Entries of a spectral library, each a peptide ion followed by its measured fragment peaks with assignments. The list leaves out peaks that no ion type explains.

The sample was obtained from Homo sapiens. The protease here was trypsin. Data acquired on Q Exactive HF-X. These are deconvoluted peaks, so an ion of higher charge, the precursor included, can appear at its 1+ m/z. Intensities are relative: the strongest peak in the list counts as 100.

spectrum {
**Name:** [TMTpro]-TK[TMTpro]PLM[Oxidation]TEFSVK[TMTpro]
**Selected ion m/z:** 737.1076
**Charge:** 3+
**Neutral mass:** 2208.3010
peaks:
#1 120.081  8 immonium F
#2 305.214  46 cleaved tag
#3 358.180  5 int PLM[Oxidation]
#4 378.268  7 a1
#5 406.263  29 b1
#6 451.321  100 y1
#7 468.312  5 b3++
#8 550.390  33 y2
#9 637.421  52 y3
#10 784.491  39 y4
#11 810.571  5 a2
#12 838.566  54 b2
#13 895.525  6 y5-H2O
#14 913.533  25 y5
#15 1014.581  15 y6
#16 1020.708  32 a4
#17 1048.703  43 b4
#18 1097.619  15 y7-CH4SO
#19 1131.742  17 b5-CH4SO
#20 1195.740  10 b5
#21 1232.790  11 b6-CH4SO
#22 1296.788  5 b6
#23 1307.757  33 y9-CH4SO
#24 1361.828  30 b7-CH4SO
#25 1371.754  9 y9
#26 1397.836  5 a7
#27 1425.828  16 b7
#28 1508.901  16 b8-CH4SO
#29 1572.900  7 b8
#30 1595.932  21 b9-CH4SO
#31 1641.919  8 b9-H2O
#32 1659.935  6 b9
#33 1740.064  7 y10-CH4SO
#34 2209.323  12 precursor
}
Probability: 99%

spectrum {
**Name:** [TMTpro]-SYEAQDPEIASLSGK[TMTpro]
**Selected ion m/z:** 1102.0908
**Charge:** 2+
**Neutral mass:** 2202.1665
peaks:
#1 199.108  2 int PE-CO
#2 227.103  7 int PE
#3 244.093  1 int QD
#4 305.214  14 cleaved tag
#5 315.130  2 int AQD
#6 340.187  5 int PEI
#7 342.130  3 int DPE
#8 364.251  4 a1
#9 392.247  24 b1
#10 411.224  2 int PEIA
#11 451.321  20 y1
#12 498.257  2 int PEIAS
#13 508.342  26 y2
#14 527.316  6 a2
#15 537.301  3 b2-H2O
#16 555.311  12 b2
#17 577.365  2 y3-H2O
#18 595.375  41 y3
#19 656.359  6 a3
#20 684.354  37 b3
#21 708.459  13 y4
#22 727.397  4 a4
#23 755.391  24 b4
#24 777.480  2 y5-H2O
#25 795.491  30 y5
#26 855.453  5 a5
#27 866.528  28 y6
#28 883.450  22 b5
#29 979.611  12 y7
#30 980.466  5 b6-H2O
#31 981.450  3 b6-NH3
#32 998.477  100 b6
#33 1093.087  2 precursor-H2O++
#34 1095.532  1 b7
#35 1108.650  2 y8
#36 1187.699  6 y9-H2O
#37 1196.575  3 a8
#38 1205.708  68 y9
#39 1206.556  3 b8-H2O
#40 1224.572  20 b8
#41 1309.663  3 a9
#42 1320.735  8 y10
#43 1337.656  10 b9
#44 1408.692  9 b10
#45 1431.773  1 y11-NH3
#46 1448.792  2 y11
#47 1477.711  2 b11-H2O
#48 1495.730  4 b11
#49 1519.834  5 y12
#50 1590.803  2 b12-H2O
#51 1608.813  1 b12
#52 1648.879  1 y13
#53 1695.839  1 b13
}
Probability: 99%

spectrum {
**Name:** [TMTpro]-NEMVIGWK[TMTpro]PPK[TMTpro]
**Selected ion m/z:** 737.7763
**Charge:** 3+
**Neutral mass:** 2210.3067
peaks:
#1 159.092  6 immonium W
#2 274.690  2 y2++
#3 305.215  29 cleaved tag
#4 419.258  10 b1
#5 451.321  54 y1
#6 520.306  3 a2
#7 530.365  2 y2-H2O
#8 539.368  3 y4++
#9 548.302  20 b2
#10 548.374  30 y2
#11 598.357  1 y10+++
#12 619.390  2 int WK[TMTpro]
#13 627.417  4 y3-H2O
#14 645.427  100 y3
#15 651.347  5 a3
#16 676.411  9 int GWK[TMTpro]
#17 679.343  29 b3
#18 717.458  2 y7++
#19 750.415  8 a4
#20 778.411  38 b4
#21 789.497  6 int IGWK[TMTpro]
#22 891.495  23 b5
#23 948.516  24 b6
#24 1077.730  5 y4
#25 1106.601  10 a7
#26 1134.599  10 b7
#27 1320.831  8 y6
#28 1538.906  6 a8
#29 1566.897  20 b8
#30 2211.315  12 precursor
}
Probability: 99%

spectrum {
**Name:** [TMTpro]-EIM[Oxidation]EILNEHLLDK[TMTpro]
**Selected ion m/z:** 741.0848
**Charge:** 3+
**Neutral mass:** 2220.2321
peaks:
#1 110.072  100 immonium H
#2 223.155  7 int HL-CO
#3 228.135  4 int LN
#4 239.114  3 int EH-CO
#5 244.093  4 int NE
#6 249.098  4 int EH-H2O
#7 251.150  7 int HL
#8 267.109  6 int EH
#9 277.086  3 int M[Oxidation]E
#10 305.214  16 cleaved tag
#11 380.193  4 int EHL
#12 381.152  7 int NEH
#13 406.264  3 a1
#14 434.257  19 b1
#15 451.320  55 y1
#16 465.291  8 y5++
#17 519.346  9 a2
#18 547.341  15 b2
#19 566.348  31 y2
#20 630.379  8 b3-CH4SO
#21 643.375  2 y8++
#22 679.432  53 y3
#23 694.379  6 b3
#24 719.754  3 precursor-CH4SO+++
#25 759.422  24 b4-CH4SO
#26 792.516  28 y4
#27 795.427  2 a4
#28 823.420  29 b4
#29 872.506  25 b5-CH4SO
#30 908.508  4 a5
#31 929.575  11 y5
#32 936.505  17 b5
#33 985.589  11 b6-CH4SO
#34 1049.590  6 b6
#35 1099.634  7 b7-CH4SO
#36 1163.632  4 b7
#37 1172.660  5 y7
#38 1228.672  20 b8-CH4SO
#39 1292.674  12 b8
#40 1365.733  12 b9-CH4SO
#41 1429.730  7 b9
}
Probability: 99%

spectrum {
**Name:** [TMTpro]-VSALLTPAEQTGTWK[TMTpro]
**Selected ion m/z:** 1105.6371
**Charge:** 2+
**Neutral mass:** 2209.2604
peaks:
#1 141.102  2 int PA-CO
#2 159.092  4 immonium W
#3 169.097  3 int PA
#4 270.145  1 int TPA
#5 272.161  3 int SAL
#6 298.140  7 int PAE
#7 305.214  25 cleaved tag
#8 376.288  30 a1
#9 399.188  2 int TPAE
#10 404.283  63 b1
#11 426.198  8 int PAEQ
#12 451.320  49 y1
#13 463.320  2 a2
#14 473.305  3 b2-H2O
#15 491.315  32 b2
#16 527.247  4 int PAEQT
#17 534.358  13 a3
#18 544.342  9 b3-H2O
#19 562.352  68 b3
#20 584.268  2 int PAEQTG
#21 637.400  36 y2
#22 647.442  15 a4
#23 661.357  2 y9++
#24 675.437  100 b4
#25 738.447  13 y3
#26 760.526  9 a5
#27 777.457  3 y4-H2O
#28 788.521  73 b5
#29 795.469  30 y4
#30 861.574  5 a6
#31 871.558  15 b6-H2O
#32 878.509  3 y5-H2O
#33 889.569  63 b6
#34 896.517  26 y5
#35 1006.565  4 y6-H2O
#36 1007.552  7 y6-NH3
#37 1024.575  13 y6
#38 1057.657  5 b8
#39 1135.609  4 y7-H2O
#40 1153.619  11 y7
#41 1186.700  4 b9
#42 1224.656  4 y8
#43 1303.697  10 y9-H2O
#44 1304.681  4 y9-NH3
#45 1314.758  3 b10
#46 1321.708  71 y9
#47 1404.741  4 y10-H2O
#48 1422.756  18 y10
#49 1535.839  9 y11
#50 1555.871  2 b13-H2O
#51 1573.874  2 b13
#52 1648.931  4 y12
#53 1719.955  2 y13
#54 1806.996  5 y14
}
Probability: 99%

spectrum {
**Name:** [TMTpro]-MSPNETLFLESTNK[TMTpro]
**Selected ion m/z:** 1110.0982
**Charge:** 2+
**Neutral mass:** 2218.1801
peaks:
#1 305.214  94 cleaved tag
#2 341.146  12 int PNE
#3 408.260  33 a1
#4 436.256  83 b1
#5 442.194  9 int PNET
#6 451.320  100 y1
#7 495.293  16 a2
#8 505.278  6 b2-H2O
#9 523.288  90 b2
#10 565.365  30 y2
#11 666.412  25 y3
#12 734.383  20 b4
#13 753.444  36 y4
#14 835.433  12 a5
#15 863.426  41 b5
#16 882.487  37 y5
#17 946.463  15 b6-H2O
#18 964.473  40 b6
#19 995.570  28 y6
#20 1077.558  56 b7
#21 1101.588  7 precursor-NH3++
#22 1142.639  38 y7
#23 1196.631  12 a8
#24 1224.629  41 b8
#25 1337.708  21 b9
#26 1466.748  17 b10
#27 2219.187  51 precursor
}
Probability: 99%